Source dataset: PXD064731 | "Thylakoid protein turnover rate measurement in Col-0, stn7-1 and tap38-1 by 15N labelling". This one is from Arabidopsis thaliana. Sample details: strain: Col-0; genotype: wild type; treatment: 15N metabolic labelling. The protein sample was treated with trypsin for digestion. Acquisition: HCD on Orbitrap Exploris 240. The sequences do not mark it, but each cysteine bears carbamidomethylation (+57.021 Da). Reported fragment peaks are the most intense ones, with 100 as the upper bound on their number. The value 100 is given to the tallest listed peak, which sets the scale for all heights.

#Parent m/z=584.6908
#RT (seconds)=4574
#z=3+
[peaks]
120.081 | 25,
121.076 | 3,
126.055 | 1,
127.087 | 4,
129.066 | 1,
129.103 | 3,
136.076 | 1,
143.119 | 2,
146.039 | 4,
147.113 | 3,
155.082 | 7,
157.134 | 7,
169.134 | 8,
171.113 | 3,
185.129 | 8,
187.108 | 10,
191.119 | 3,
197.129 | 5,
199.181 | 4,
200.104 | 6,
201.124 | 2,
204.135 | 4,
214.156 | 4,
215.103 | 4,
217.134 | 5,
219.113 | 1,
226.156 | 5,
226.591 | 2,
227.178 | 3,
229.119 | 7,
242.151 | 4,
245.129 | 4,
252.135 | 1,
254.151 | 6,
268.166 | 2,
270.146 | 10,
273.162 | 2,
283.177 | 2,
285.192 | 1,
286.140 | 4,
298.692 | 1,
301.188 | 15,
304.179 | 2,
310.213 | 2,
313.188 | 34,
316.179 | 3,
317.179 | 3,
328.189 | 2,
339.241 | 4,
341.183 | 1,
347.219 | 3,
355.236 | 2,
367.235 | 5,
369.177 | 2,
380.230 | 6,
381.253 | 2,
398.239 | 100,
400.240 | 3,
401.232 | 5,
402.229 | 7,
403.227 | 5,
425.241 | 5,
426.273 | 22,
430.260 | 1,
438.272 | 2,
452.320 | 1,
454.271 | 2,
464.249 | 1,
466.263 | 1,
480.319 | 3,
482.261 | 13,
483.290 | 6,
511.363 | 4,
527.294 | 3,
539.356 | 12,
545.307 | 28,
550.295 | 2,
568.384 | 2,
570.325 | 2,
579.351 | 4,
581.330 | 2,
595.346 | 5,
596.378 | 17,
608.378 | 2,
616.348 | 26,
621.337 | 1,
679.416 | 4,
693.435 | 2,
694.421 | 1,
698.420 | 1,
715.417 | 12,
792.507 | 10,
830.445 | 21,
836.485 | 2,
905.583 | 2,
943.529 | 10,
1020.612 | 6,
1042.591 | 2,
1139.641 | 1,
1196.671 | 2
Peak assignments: none
Proposed peptides: unidentified
Precursor neutral mass: 1751.051 Da